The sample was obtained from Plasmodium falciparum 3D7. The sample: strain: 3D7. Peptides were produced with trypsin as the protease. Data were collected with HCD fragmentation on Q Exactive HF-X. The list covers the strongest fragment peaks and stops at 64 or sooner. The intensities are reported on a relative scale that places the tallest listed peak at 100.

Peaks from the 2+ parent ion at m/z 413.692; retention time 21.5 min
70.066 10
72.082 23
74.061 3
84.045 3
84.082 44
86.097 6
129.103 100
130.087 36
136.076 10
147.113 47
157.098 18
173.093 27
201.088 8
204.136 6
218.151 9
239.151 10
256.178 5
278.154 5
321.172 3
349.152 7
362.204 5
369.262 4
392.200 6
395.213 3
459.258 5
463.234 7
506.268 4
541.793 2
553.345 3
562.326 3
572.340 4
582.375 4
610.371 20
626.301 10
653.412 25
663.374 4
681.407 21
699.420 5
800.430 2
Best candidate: AEYANMK
Certainty: secure, 99%
Mods: none
Matched intensity: 60%
Bond coverage: 5 of 6
Source protein: High mobility group protein B1 (PF3D7_1202900, Q8I616)
Protein's organism: Plasmodium falciparum
Neutral mass: 825.369 Da
Order taken from the database: A1-E2
Marked peaks:
m/z 84.045: imm(E-18)
m/z 84.082: imm(K-17)
m/z 129.103: y1-18
m/z 130.087: y1-17
m/z 136.076: imm(Y)
m/z 147.113: y1
m/z 173.093: a2
m/z 201.088: b2
m/z 278.154: y2
m/z 349.152: YAN internal
m/z 392.200: y3
m/z 463.234: y4
m/z 626.301: y5
Looks chimeric with: GVAPNHTSLASGK/3 at m/z 413.55, with b2 157.098, y2 204.136, y4 362.204, y6 562.326, y7 663.374, y8 800.430